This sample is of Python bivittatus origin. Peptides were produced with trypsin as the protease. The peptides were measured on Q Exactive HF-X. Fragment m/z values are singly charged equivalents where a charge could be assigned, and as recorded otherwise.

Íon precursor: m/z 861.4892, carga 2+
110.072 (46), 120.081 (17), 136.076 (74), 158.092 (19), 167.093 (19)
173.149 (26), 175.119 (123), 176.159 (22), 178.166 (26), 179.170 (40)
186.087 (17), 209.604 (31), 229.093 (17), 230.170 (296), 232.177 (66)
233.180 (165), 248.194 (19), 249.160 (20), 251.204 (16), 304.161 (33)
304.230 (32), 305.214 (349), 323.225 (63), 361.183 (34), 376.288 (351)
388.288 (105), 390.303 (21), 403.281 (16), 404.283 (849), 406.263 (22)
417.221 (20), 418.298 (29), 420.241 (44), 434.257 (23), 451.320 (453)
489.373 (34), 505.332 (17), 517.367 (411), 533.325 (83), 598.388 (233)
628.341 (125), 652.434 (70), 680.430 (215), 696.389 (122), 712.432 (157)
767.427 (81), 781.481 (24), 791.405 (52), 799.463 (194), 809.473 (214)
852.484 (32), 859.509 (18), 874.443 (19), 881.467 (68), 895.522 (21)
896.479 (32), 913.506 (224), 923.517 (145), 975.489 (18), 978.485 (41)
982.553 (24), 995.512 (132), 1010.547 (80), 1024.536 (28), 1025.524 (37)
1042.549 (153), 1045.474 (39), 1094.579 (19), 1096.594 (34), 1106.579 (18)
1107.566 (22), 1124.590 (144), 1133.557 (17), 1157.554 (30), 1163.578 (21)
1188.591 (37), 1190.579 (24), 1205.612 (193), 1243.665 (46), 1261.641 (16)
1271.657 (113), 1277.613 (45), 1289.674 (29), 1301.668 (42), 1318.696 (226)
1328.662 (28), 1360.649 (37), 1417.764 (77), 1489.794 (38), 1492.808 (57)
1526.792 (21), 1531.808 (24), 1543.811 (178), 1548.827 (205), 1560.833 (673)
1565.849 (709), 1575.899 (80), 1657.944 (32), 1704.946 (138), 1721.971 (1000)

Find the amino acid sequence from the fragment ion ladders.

Precursor m/z = 861.4892, charge = 2+, neutral mass = 1720.964 Da.

In the y series, reading runs from the C-terminus and begins at water plus a proton (19.018):
y1 451.320: +432.302 = K(+304.21)
y2 598.388: +147.068 = F
y3 712.432: +114.044 = N
y4 799.463: +87.031 = S
y5 913.506: +114.043 = N
y6 1042.549: +129.043 = E
y7 1205.612: +163.063 = Y
y8 1318.696: +113.084 = L/I
Last y -> MH+ (whole peptide): 403.28 = V with the terminal +304.21

Take a proton (1.007) as the start and read the b series from the N-terminus:
b1 404.283: +403.276 = V with the terminal +304.21
b2 517.367: +113.084 = L/I
b3 680.430: +163.063 = Y
b4 809.473: +129.043 = E
b5 923.517: +114.044 = N
b6 1010.547: +87.030 = S
b7 1124.590: +114.043 = N
b8 1271.657: +147.067 = F
Subtracting water and the last b ion from MH+: 432.30 = K(+304.21)

We match the spectrum to [+304.2071]-VLYENSNFK[+304.2071], calculated mass 1720.965 Da. Caveat: nothing in these steps tells L from I.

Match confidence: 0.99
Fragment assignments: 451.320 y1, 598.388 y2, 712.432 y3, 799.463 y4, 913.506 y5, 1042.549 y6, 1205.612 y7, 1318.696 y8, 404.283 b1, 517.367 b2, 680.430 b3, 809.473 b4, 923.517 b5, 1010.547 b6, 1124.590 b7, 1271.657 b8, 896.479 y5-NH3, 1024.536 y6-H2O, 1025.524 y6-NH3, 1188.591 y7-NH3, 1301.668 y8-NH3, 1106.579 b7-H2O, 1107.566 b7-NH3, 376.288 a1, 489.373 a2, 652.434 a3, 781.481 a4, 895.522 a5, 982.553 a6, 1096.594 a7, 1243.665 a8, 852.484 parent-H2O++, 1721.971 parent, 120.081 imm(F), 136.076 imm(Y), 305.214 whole tag